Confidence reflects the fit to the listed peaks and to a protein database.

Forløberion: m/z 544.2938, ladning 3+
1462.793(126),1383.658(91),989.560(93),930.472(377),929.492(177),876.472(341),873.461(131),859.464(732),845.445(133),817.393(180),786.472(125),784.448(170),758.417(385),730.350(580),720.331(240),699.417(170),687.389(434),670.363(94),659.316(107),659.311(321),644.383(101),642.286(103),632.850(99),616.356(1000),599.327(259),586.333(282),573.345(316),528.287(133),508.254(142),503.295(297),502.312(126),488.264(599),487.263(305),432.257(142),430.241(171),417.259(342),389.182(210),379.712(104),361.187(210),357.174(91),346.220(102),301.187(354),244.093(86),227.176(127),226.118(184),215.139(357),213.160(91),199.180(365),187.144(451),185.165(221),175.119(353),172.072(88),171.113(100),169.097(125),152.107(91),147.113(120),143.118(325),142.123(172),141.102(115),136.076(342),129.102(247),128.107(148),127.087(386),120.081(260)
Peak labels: 175.12 [y1 +R], 346.22 [y2 +K[+43.0058]], 417.26 [y3 +A], 616.36 [y5 +AQ], 687.39 [y6 +A], 758.42 [y7 +A], 379.71 [y7++], 929.49 [y9 +GN], 215.14 [b2 +LT], 873.46 [b9], 528.29 [y4-NH3], 599.33 [y5-NH3], 670.36 [y6-NH3], 187.14 [a2], 226.12 [int PAG], 389.18 [int PAGY], 136.08 [Y immonium]
Possible peptides: {"LTPAGYVGNAAAQAK[+43.0058]R": "90%"}
PTMs: carbamylation on K15
Molecular formula: C70H115N23O22
Theoretical neutral mass: 1629.8587 Da
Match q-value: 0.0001
Source protein: Adenylosuccinate lyase (purB, Q9I0K9)
Precursor neutral mass: 1629.860 Da

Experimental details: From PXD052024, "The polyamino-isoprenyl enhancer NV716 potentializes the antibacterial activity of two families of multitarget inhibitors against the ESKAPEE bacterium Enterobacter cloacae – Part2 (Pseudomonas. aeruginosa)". Sample organism: Pseudomonas aeruginosa BWHPSA046. The sample: strain: PAO1; material: total cell lysate; extract: streptavidin enrichment of desthiobiotin-clicked proteins. Enzyme used for proteolysis: trypsin. The mass spectrometer used for acquisition was Q Exactive Plus. The software merged each recognised isotope cluster into one peak at charge 1.